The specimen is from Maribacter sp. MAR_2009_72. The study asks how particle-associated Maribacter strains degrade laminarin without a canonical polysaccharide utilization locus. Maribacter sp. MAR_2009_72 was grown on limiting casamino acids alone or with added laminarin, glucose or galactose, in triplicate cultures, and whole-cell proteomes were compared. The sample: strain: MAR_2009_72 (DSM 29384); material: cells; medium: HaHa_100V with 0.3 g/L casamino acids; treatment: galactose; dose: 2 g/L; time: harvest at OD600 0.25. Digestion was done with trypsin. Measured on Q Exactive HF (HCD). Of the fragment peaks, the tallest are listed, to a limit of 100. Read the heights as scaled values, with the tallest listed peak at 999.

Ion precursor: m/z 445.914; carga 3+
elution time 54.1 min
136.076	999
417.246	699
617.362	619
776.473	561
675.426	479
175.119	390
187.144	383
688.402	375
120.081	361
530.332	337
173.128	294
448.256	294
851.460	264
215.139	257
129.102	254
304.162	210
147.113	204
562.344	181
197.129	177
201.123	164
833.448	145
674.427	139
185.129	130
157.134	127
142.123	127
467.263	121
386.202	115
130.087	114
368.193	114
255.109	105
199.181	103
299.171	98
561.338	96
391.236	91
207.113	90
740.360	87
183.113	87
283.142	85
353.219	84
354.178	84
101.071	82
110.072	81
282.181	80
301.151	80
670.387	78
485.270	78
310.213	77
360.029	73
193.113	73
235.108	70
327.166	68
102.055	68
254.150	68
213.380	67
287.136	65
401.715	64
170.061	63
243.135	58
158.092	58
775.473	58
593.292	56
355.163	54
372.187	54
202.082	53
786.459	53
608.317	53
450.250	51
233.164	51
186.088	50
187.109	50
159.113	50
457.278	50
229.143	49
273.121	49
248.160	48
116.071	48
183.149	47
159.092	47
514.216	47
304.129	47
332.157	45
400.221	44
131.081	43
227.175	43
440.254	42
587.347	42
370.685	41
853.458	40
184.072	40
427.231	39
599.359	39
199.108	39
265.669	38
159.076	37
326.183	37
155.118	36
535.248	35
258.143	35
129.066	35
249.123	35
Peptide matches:
1. IANSVYASLLER (0.99)
Modifications: none
Formula: C59H98N16O19
Calculated mass: 1334.7194 Da
Matched intensity: 53%
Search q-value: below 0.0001
Observed mass: 1334.720 Da
Stretches of unproven order: I1-A2
Peak annotations: 102.06 = immonium E, 131.08 = int. AS-CO, 136.08 = immonium Y, 157.13 = a2, 158.09 = y1-NH3, 159.08 = int. AS, 159.11 = int. SV-CO, 173.13 = int. SL-CO, 175.12 = y1, 183.11 = int. SL-H2O, 184.07 = int. NS-H2O, 185.13 = b2, 186.09 = int. AN, 187.11 = int. SV, 199.18 = int. LL-CO, 201.12 = int. SL, 202.08 = int. NS, 207.11 = int. YA-CO, 227.18 = int. LL, 235.11 = int. YA, 243.14 = int. LE, 255.11 = int. ANS-H2O, 265.67 = y4^2, 273.12 = int. ANS, 283.14 = int. NSV-H2O, 287.14 = y2-NH3, 299.17 = b3, 301.15 = int. NSV, 304.16 = y2, 368.19 = b4-H2O, 372.19 = int. ANSV, 386.20 = b4, 400.22 = y3-NH3, 417.25 = y3, 457.28 = a5, 467.26 = b5-H2O, 485.27 = b5, 530.33 = y4, 599.36 = y5-H2O, 617.36 = y5, 670.39 = y6-H2O, 688.40 = y6, 833.45 = y7-H2O, 851.46 = y7
Further peaks fit a co-eluting peptide: ITLIGPFK, 2+, precursor 444.78. Ions: 147.11 = y1, 215.14 = b2, 391.24 = y3, 448.26 = y4, 561.34 = y5, 674.43 = y6, 775.47 = y7